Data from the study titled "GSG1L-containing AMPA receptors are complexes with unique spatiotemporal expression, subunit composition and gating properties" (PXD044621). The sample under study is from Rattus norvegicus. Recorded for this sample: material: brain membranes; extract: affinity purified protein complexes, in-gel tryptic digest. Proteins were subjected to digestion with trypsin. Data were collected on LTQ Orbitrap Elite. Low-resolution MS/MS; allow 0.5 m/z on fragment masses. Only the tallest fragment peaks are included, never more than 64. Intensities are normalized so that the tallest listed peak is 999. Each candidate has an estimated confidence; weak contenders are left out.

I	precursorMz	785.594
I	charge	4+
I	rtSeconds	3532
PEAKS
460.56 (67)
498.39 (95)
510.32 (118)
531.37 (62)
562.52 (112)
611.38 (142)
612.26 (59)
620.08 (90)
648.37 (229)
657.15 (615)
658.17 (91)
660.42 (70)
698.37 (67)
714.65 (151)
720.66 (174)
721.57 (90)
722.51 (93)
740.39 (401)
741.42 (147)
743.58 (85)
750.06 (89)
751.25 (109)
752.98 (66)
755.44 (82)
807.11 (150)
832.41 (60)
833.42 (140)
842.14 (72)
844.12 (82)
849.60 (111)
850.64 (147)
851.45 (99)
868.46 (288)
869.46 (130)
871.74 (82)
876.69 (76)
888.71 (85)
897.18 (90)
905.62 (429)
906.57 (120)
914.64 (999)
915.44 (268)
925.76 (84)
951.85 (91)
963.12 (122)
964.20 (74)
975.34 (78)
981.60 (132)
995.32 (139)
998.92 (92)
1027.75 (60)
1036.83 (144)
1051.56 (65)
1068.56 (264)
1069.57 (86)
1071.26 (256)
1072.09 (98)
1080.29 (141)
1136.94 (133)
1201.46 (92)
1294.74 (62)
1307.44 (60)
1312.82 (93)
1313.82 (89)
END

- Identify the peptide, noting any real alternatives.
  C(cam)KLEEMGFQDSDGDSQPFSLQETYEAK
Assignment confidence: secure

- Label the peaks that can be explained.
  498.39: b8++, 510.32: y4, 531.37: b4, 562.52: b9++, 611.38: y5, 612.26: y5 M+1, 620.08: b10++, 657.15: y11++, 660.42: b5, 740.39: y6, 741.42: y6 M+1, 807.11: b14++, 850.64: y15++ or b15++, 868.46: y7, 869.46: y7 M+1, 905.62: b16-H2O++, 914.64: b16++, 963.12: b17++, 981.60: y8, 1051.56: y9-NH3, 1068.56: y9, 1069.57: y9 M+1, 1080.29: b19++, 1294.74: y11-H2O, 1312.82: y11, 1313.82: y11 M+1